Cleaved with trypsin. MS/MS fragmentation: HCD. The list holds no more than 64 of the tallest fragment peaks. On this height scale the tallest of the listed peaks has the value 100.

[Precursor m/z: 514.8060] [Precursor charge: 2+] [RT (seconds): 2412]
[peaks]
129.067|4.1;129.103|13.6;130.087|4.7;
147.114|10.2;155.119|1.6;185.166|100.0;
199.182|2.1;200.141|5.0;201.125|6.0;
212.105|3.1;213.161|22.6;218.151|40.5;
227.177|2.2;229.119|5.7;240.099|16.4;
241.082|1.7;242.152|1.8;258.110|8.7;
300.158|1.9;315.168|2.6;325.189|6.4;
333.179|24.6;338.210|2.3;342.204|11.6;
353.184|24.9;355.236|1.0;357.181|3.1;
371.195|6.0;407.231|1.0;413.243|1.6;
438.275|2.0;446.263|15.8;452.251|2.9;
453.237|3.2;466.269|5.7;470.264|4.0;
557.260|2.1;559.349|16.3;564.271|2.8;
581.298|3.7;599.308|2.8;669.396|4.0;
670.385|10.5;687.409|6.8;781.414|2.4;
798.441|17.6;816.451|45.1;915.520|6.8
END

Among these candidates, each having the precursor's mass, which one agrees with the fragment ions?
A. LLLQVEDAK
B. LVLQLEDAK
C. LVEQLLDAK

C, namely LVEQLLDAK.

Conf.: 0.99
Peaks accounted for: 129.103 y1-H2O, 130.087 y1-NH3, 147.114 y1, 185.166 a2, 199.182 int(LL-CO), 200.141 y2-H2O, 201.125 y2-NH3, 213.161 b2, 218.151 y2, 227.177 int(LL), 229.119 int(VE), 240.099 int(EQ-H2O), 242.152 int(QL), 258.110 int(EQ), 300.158 int(LDA), 315.168 y3-H2O, 333.179 y3, 342.204 b3, 353.184 int(EQL-H2O), 355.236 int(QLL), 357.181 int(VEQ), 371.195 int(EQL), 413.243 int(LLDA), 446.263 y4, 452.251 b4-H2O, 453.237 b4-NH3, 470.264 b4, 559.349 y5, 669.396 y6-H2O, 670.385 y6-NH3, 687.409 y6, 798.441 y7-H2O, 816.451 y7, 915.520 y8